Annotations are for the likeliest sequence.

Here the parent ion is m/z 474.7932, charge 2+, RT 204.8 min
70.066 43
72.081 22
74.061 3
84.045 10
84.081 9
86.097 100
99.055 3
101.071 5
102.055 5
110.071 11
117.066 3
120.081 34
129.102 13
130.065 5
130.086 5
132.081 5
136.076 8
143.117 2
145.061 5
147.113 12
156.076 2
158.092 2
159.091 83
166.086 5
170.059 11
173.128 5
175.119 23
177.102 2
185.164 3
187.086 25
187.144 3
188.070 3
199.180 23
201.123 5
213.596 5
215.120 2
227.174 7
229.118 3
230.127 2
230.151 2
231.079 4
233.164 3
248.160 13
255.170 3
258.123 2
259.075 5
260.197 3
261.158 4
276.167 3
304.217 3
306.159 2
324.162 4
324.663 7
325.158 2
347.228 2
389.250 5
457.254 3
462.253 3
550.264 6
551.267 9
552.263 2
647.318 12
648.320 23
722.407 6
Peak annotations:
m/z 147.113: y1
m/z 260.197: y2
m/z 347.228: y3
m/z 462.253: y4
m/z 722.407: y6
m/z 227.174: b2
m/z 129.102: y1-H2O
m/z 130.086: y1-NH3
m/z 199.180: a2
m/z 84.081: imm. K-NH3
m/z 86.097: imm. L/I
m/z 120.081: imm. F
Top hit: LIFIDSIK - 0.99
Mods: none
Calculated mass: 947.5692 Da
Mass error: +2.8 ppm
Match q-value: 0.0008
Observed mass: 947.572 Da
Stretches of unproven order: F3-I4

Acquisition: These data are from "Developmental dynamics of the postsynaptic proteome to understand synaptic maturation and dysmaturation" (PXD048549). Species in the dataset: Callithrix jacchus and Mus musculus. Experimental condition: health: normal; time: adult; extract: postsynaptic density fraction. Enzymatic digestion was performed using trypsin. The peptide ions were fragmented by HCD; the mass spectrometer was Q Exactive HF-X.